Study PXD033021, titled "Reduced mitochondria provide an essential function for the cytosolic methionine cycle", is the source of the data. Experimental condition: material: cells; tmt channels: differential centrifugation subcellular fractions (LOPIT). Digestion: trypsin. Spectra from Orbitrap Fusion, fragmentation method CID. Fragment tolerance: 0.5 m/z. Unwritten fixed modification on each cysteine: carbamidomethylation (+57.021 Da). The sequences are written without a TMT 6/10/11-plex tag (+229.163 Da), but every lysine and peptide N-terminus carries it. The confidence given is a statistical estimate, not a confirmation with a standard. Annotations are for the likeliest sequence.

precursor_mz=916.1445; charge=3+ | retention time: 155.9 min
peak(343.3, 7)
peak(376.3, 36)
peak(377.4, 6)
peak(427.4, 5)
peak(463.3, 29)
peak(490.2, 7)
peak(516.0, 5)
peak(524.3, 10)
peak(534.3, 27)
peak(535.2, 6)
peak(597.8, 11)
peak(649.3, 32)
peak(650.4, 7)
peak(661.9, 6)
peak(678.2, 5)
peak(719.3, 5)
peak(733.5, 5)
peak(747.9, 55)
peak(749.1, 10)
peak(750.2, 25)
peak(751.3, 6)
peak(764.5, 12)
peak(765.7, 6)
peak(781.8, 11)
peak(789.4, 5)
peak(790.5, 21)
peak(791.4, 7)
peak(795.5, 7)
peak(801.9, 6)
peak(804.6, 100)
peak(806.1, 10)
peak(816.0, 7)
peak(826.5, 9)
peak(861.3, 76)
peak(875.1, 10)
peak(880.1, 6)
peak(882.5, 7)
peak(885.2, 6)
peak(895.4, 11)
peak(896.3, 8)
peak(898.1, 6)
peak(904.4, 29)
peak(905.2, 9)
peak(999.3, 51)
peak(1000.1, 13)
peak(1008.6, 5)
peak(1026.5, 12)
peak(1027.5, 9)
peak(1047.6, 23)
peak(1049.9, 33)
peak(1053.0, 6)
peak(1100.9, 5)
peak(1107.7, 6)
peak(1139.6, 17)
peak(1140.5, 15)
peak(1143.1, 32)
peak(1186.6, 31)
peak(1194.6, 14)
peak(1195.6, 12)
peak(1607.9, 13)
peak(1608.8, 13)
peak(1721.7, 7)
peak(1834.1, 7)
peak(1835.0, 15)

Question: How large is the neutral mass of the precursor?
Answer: 2745.412 Da, calculated as (m/z − 1.00728) × 3.

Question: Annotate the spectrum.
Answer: 376.3 y1; 463.3 y2; 534.3 y3; 649.3 y4; 750.2 y5; 1026.5 y7; 1139.6 y8; 343.3 b1; 490.2 b2; 764.5 b4; 1047.6 b7; 524.3 b7^2+; 1194.6 b8; 597.8 b8^2+; 719.3 b10^2+; 747.9 b11^2+; 1607.9 b12; 804.6 b12^2+; 1834.1 b14; 999.3 b15^2+; 1049.9 b16^2+; 733.5 y5-17; 895.4 y6-18; 1008.6 y7-18; 795.5 b12-18^2+; 861.3 b13^2+ or b5; 377.4 y1 isotope; 535.2 y3 isotope; 751.3 y5 isotope; 765.7 b4 isotope; 896.3 y6-18 isotope; 1027.5 y7 isotope; 1140.5 y8 isotope; 1195.6 b8 isotope; 1608.8 b12 isotope

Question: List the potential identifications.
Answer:
1. IFCNPDAFQDGILIYTDASK - 99%

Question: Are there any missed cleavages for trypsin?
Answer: No site was missed.

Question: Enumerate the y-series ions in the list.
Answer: y1, y2, y3, y4, y5, y7 and y8.